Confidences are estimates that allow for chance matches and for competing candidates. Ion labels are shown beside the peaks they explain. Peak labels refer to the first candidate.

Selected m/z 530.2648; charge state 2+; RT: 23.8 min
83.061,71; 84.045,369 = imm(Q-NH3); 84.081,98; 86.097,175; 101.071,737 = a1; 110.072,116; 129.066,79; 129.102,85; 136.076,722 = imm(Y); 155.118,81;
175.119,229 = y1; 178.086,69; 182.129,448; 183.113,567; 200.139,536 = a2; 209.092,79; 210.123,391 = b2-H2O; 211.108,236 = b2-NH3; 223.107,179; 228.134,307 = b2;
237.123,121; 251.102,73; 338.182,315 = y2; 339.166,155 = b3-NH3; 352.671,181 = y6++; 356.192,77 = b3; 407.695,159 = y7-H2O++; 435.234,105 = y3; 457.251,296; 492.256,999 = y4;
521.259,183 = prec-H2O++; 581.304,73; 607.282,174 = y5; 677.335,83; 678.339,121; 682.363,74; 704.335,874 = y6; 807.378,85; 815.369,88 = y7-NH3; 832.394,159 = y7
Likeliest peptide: QVQPDGPYR
Probability: 0.99
PTMs: none
Taxon: Sparus aurata
Order not fixed by the main ion series: Q1-V2

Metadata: The sample material stems from Sparus aurata. Experimental condition: material: liver; trial: hypoxia; time: 48 h. The enzyme used for digestion was trypsin. Tandem mass spectra were obtained on Q Exactive.